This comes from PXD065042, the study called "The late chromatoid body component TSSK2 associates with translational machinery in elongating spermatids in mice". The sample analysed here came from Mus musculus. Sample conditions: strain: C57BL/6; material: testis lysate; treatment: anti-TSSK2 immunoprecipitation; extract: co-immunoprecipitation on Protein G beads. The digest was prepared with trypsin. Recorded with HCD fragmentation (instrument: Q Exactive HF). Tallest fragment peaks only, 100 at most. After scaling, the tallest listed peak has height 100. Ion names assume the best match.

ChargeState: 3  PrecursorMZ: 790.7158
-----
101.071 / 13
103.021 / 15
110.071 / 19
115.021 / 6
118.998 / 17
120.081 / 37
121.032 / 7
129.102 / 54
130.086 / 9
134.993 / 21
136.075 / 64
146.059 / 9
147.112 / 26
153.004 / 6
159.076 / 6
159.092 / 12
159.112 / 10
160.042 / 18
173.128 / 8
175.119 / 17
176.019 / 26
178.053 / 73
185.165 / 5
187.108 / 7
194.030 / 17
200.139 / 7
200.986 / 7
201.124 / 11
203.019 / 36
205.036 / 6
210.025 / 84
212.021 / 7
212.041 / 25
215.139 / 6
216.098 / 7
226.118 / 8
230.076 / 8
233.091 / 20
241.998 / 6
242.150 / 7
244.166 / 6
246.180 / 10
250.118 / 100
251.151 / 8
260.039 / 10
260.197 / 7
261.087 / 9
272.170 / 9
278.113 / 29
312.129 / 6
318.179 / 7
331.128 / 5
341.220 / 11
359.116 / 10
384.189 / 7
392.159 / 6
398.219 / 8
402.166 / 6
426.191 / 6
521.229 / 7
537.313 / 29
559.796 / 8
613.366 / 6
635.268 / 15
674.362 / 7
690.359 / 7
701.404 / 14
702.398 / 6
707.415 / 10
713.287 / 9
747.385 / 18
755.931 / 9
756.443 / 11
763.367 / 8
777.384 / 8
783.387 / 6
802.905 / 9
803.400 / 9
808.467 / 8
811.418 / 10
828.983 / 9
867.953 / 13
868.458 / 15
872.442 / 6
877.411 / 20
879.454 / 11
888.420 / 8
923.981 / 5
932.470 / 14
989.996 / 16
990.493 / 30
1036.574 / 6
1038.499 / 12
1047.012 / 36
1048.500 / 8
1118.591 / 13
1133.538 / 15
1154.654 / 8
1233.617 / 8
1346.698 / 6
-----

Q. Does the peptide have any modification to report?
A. Yes, report carbamidomethylation on C16.

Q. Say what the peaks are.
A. y1 175.119, y3 521.229, y4 635.268, y5 763.367, y6 877.411, y7 990.493, y8 1118.591, y8(2+) 559.796, y9 1233.617, y10 1346.698, y11(2+) 747.385, y12(2+) 811.418, y13(2+) 867.953, y14(2+) 932.470, y15(2+) 989.996, y16(2+) 1047.012, b2 278.113, b3 392.159, y12-17(2+) 802.905, y14-17(2+) 923.981, y16-17(2+) 1038.499, b2-17 261.087, a2 250.118, internal-NDE 359.116, Imm-Q 101.071, Imm-F 120.081, Imm-Y 136.075, Imm-W 159.092, y12-17(2+)+i 803.400, y13(2+)+i 868.458

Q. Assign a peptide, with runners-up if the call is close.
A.
1. NYNDELQFLDKINKNC[+57.0215]WR, probability 99%

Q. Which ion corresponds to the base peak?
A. Assignment for m/z 250.118: a2, i.e. the first 2 residues (NY), charge 1+, minus CO.

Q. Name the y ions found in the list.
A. y1, y3, y4, y5, y6, y7, y8, y9, y10, y11, y12, y13, y14, y15 and y16.